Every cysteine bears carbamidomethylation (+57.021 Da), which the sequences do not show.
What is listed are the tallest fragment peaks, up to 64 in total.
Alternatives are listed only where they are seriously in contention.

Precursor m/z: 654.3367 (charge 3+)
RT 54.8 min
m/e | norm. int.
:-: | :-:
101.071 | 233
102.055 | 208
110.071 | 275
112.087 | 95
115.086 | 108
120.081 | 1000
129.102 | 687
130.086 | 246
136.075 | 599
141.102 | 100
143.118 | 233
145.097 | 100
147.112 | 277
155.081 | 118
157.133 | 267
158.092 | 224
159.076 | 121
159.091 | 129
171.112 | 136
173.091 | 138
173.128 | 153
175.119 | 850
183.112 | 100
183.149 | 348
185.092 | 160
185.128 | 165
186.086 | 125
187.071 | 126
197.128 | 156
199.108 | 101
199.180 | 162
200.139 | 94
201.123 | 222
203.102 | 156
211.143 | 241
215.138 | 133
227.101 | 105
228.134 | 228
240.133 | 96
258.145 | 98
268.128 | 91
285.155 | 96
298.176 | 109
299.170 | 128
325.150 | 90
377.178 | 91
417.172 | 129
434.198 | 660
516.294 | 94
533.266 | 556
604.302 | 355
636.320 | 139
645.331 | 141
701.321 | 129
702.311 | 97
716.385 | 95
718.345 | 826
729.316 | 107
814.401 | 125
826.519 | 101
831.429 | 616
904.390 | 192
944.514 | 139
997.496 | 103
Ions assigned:
mz,ion
112.09,imm R-NH3
158.09,y1-NH3+
175.12,y1+
185.09,b2-H2O+
203.10,b2+
228.13,internal AVG
285.16,internal LGN
298.18,b3-H2O+
299.17,internal INA
377.18,y3+
417.17,y4-NH3+
434.20,y4+
533.27,y5+
604.30,y6+
701.32,y7-NH3+
718.35,y7+
814.40,y8-NH3+
831.43,y8+
904.39,b10+
944.51,y9+
Match: TTLGNGGTSDLIINAVGSDR, probability 99%
Mods: none; Formula: C80H137N25O32; Explained intensity: 41%; Bond coverage: 10 of 19; Protein match: ACT domain-containing protein (PTTT1_LOCUS29619, A0A8J9SPJ5); Taxon: Phaeodactylum tricornutum; Measured neutral mass: 1959.988 Da

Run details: The sample was sourced from Phaeodactylum tricornutum. Conditions of this sample: material: cells. The digesting enzyme was trypsin. MS instrument: Q Exactive Plus.